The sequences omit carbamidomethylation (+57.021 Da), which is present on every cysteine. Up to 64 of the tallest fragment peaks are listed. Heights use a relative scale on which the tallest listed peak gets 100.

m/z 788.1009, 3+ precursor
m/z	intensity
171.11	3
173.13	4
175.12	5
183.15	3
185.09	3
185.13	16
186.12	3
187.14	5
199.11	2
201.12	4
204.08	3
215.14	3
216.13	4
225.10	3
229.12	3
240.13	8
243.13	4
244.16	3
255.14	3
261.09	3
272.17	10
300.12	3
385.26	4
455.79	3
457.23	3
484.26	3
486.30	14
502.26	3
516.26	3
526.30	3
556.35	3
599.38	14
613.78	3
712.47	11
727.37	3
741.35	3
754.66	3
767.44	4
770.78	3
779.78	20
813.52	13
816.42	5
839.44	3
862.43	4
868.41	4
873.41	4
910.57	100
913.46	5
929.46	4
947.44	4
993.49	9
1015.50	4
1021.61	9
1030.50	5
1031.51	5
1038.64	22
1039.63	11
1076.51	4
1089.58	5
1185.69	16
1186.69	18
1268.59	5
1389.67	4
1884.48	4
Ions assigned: 175.12 = y1+ +R, 272.17 = y2+ +P, 385.26 = y3+ +L, 486.30 = y4+ +T, 599.38 = y5+ +L, 712.47 = y6+ +L, 813.52 = y7+ +T, 910.57 = y8+ +P, 455.79 = y8++, 1038.64 = y9+ +Q, 1185.69 = y10+ +F, 1089.58 = y18++, 185.13 = b2+ +AI, 255.14 = y2-NH3+, 1021.61 = y9-NH3+, 171.11 = PT-CO internal, 187.14 = TL-CO internal, 199.11 = PT internal, 215.14 = TL internal, 216.13 = SK internal, 243.13 = LE internal, 261.09 = ME internal, 502.26 = IMEK internal, 1186.69 = y10+ iso1
Putative IDs:
1) AIMEKLEM[Oxidation]SKFQPTLLTLPR	70%
2) AIM[Oxidation]EKLEMSKFQPTLLTLPR	25%
Localization is not certain.
From protein: Plasma protease C1 inhibitor (SERPING1, P05155) | Location: 381-400 | Measured neutral mass: 2361.281 Da

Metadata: The sample originates from Homo sapiens. Conditions of this sample: material: urine; method: MStern blot, Q Exactive, 75 min gradient, DDA. Peptides were generated by digestion with trypsin. These are HCD spectra.